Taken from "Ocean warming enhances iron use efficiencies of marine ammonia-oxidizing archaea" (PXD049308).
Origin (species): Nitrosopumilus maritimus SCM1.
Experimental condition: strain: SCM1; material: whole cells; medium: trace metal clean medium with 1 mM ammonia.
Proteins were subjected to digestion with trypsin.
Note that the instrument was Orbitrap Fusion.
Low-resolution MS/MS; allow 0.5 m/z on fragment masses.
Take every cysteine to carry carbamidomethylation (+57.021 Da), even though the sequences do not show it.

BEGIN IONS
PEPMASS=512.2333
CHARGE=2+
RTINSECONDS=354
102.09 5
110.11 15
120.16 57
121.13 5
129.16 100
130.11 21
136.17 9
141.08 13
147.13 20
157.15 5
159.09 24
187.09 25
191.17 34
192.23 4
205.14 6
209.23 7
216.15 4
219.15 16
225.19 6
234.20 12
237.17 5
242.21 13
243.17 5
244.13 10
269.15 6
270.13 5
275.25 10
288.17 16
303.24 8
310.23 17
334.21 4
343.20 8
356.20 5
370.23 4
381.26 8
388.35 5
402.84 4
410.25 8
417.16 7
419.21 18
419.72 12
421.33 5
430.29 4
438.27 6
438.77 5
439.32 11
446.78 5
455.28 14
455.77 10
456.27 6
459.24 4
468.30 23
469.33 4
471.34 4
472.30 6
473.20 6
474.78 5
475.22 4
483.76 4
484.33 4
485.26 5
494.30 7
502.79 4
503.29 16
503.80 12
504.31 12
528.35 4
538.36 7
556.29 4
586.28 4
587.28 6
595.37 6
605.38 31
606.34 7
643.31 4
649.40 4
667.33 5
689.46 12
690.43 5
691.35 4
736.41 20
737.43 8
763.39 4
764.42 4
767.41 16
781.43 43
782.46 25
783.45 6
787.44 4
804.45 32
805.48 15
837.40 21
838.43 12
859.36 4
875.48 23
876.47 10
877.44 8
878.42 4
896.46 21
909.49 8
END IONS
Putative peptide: GETMHSFSK
Conf.: 0.99
Not ruled out: none found
Mods: none; Monoisotopic mass: 1022.4491 Da; Error: +2.8 ppm; Protein match: CARDB domain-containing protein (Nmar_0019, A9A510); Residues: 196-204; Taxon: Nitrosopumilus maritimus; Neutral mass: 1022.452 Da
Ion assignments: 129.16 is y1-H2O; 120.16 is imm F; 605.38 is y5; 187.09 is b2; 159.09 is a2; 468.30 is y4; 837.40 is y7; 147.13 is y1; 736.41 is y6; 419.21 is b4; 288.17 is b3; 503.29 is precursor-H2O++; 110.11 is imm H; 838.43 is y7 iso1; 234.20 is y2; 303.24 is y5++; 877.44 is b8; 737.43 is y6 iso1; 381.26 is y3; 606.34 is y5 iso1; 643.31 is b6; 469.33 is y4 iso1; 878.42 is b8 iso1; 859.36 is b8-H2O; 216.15 is y2-H2O; 556.29 is b5